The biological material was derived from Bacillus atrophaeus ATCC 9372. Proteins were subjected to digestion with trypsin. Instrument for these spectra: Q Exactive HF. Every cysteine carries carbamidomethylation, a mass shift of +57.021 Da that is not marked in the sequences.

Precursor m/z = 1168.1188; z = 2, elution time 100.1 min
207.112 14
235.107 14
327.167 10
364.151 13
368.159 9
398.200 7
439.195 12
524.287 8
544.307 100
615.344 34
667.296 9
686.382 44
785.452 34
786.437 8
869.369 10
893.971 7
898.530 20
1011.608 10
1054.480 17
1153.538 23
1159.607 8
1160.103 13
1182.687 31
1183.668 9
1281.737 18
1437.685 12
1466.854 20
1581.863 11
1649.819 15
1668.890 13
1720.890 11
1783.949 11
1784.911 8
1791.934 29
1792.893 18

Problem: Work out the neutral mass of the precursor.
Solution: A neutral mass of 2334.223 Da follows from (m/z − 1.00728) × 2.

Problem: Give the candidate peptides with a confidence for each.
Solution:
1. YGFALDSDGKVGNIIVAAPTQAK, 99%

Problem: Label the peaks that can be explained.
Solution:
327.167: internal-PTQ
368.159: b3
398.200: internal-APTQ
439.195: b4
544.307: y5
615.344: y6
667.296: b6
686.382: y7
785.452: y8
869.369: b8
898.530: y9
1011.608: y10
1054.480: b10
1153.538: b11
1159.607: precursor-NH3++
1160.103: precursor-NH3++ isotope
1182.687: y12
1281.737: y13
1437.685: b14
1466.854: y15
1720.890: b17
1783.949: y18
1791.934: b18

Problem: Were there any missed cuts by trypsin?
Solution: The sequence shows 1: after K10.